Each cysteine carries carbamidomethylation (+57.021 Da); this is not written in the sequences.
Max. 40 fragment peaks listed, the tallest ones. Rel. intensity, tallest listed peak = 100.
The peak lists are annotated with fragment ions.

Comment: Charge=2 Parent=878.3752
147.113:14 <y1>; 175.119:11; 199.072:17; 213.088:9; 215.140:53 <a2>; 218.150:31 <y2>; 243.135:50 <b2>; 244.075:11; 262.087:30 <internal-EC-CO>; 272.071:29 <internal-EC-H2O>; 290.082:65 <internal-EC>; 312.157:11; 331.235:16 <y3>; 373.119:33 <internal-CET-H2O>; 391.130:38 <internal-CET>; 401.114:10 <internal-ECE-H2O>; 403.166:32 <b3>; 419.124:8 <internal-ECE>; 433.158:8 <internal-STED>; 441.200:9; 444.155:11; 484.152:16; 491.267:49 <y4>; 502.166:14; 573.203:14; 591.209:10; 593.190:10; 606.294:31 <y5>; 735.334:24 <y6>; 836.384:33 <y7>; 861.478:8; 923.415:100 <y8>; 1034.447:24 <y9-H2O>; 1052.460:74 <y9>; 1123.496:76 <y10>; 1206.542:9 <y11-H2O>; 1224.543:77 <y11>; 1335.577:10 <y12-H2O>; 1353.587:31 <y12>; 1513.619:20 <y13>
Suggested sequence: IECETAESTEDCIAK (very strong, 99%)
Mods: only the fixed ones; Elemental formula: C69H114N18O31S2; Monoisotopic mass: 1754.7339 Da; Precursor error: +1.1 ppm; Protein match: Serotransferrin (LOC113916747, A0A6J2CBT6)

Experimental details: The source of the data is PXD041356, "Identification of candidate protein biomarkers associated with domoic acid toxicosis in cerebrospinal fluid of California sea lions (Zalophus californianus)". The sample is from Zalophus californianus. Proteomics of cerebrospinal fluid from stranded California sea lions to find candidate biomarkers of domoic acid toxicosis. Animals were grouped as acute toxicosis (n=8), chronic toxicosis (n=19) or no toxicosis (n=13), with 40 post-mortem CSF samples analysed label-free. Experimental condition: material: cerebrospinal fluid; setting: stranded animals in rehabilitation, collected post-mortem. The enzyme used for digestion was trypsin. The measurements were made on Orbitrap Fusion Lumos.